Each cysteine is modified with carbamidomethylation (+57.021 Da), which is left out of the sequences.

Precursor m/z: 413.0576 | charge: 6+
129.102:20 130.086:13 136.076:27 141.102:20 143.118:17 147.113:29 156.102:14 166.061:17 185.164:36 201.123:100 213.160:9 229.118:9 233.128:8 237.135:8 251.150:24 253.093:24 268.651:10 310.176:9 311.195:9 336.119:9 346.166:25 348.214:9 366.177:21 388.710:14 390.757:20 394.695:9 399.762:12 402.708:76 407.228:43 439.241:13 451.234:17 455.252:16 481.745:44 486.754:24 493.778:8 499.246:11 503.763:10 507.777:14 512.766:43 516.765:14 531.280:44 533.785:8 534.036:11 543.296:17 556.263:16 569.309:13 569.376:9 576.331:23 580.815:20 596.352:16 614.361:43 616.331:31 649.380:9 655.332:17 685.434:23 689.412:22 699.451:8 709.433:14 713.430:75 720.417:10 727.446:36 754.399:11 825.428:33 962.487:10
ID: DIIHDPGRGAPLAVVHFRDPYK
P(correct): 0.90
Mods: none
Chemical formula: C113H173N33O30
Bonds covered: 10 of 21
Observed mass: 2472.302 Da
Residues whose order the peaks leave open: D1-I2, I3-A10, P11-L12, F17-D19
Peak identities:
- y1-H2O, 129.10
- y1-NH3, 130.09
- imm(Y), 136.08
- y1, 147.11
- a2, 201.12
- b2, 229.12
- y2, 310.18
- int IHD, 366.18
- y3, 407.23
- int PGRGA, 439.24
- y7(2+), 481.75
- b10(2+), 516.77
- y8(2+), 531.28
- int HFRD, 556.26
- y9(2+), 580.82
- y10(2+), 616.33
- y6, 825.43
- y7, 962.49

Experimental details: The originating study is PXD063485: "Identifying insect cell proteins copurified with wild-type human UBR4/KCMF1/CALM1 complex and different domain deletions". This sample is of Trichoplusia ni origin. Proteins were subjected to digestion with trypsin. How were the spectra acquired? On Orbitrap Exploris 480, using HCD.